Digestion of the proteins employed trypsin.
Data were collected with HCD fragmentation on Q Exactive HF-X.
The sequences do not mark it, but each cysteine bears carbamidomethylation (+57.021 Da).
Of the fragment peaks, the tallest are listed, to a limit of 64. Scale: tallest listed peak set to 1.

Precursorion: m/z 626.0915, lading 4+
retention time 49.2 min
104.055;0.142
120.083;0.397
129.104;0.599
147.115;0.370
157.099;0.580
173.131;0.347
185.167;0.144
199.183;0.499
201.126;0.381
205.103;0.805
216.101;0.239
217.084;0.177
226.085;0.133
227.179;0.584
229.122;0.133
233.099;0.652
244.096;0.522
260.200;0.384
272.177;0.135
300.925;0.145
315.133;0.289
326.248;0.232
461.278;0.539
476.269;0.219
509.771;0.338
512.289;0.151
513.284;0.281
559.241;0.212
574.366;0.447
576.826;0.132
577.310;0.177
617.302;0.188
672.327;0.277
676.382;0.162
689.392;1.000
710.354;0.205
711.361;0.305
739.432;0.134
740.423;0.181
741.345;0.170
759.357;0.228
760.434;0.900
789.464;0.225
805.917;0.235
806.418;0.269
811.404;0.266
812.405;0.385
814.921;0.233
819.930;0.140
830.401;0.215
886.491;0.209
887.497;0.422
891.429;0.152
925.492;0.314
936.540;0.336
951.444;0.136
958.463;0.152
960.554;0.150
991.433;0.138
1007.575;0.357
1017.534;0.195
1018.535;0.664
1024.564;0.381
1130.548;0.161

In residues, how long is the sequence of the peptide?
Number of residues: 24.

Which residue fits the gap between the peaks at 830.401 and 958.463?
The interval measures 128.062 and matches glutamine (Q), residue mass 128.059.

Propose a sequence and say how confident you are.
  KDEADLSAQTAKPSVSLADLSNLK (99%)

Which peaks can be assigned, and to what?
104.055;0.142 ?
120.083;0.397 ?
129.104;0.599 y1-H2O
147.115;0.370 y1
157.099;0.580 ?
173.131;0.347 ?
185.167;0.144 ?
199.183;0.499 ?
201.126;0.381 ?
205.103;0.805 ?
216.101;0.239 ?
217.084;0.177 ?
226.085;0.133 ?
227.179;0.584 ?
229.122;0.133 ?
233.099;0.652 ?
244.096;0.522 ?
260.200;0.384 y2
272.177;0.135 ?
300.925;0.145 ?
315.133;0.289 ?
326.248;0.232 ?
461.278;0.539 y4
476.269;0.219 ?
509.771;0.338 ?
512.289;0.151 ?
513.284;0.281 ?
559.241;0.212 b5
574.366;0.447 y5
576.826;0.132 ?
577.310;0.177 ?
617.302;0.188 ?
672.327;0.277 b6
676.382;0.162 ?
689.392;1.000 y6
710.354;0.205 ?
711.361;0.305 ?
739.432;0.134 ?
740.423;0.181 ?
741.345;0.170 b7-H2O
759.357;0.228 b7
760.434;0.900 y7
789.464;0.225 ?
805.917;0.235 b16-H2O^2+
806.418;0.269 b16-H2O^2+ isotope
811.404;0.266 ?
812.405;0.385 ?
814.921;0.233 b16^2+
819.930;0.140 ?
830.401;0.215 b8
886.491;0.209 ?
887.497;0.422 ?
891.429;0.152 ?
925.492;0.314 ?
936.540;0.336 ?
951.444;0.136 ?
958.463;0.152 b9
960.554;0.150 y9
991.433;0.138 ?
1007.575;0.357 ?
1017.534;0.195 ?
1018.535;0.664 ?
1024.564;0.381 ?
1130.548;0.161 b11

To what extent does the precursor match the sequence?
theoretical_mz=626.0828; error=+13.9 ppm.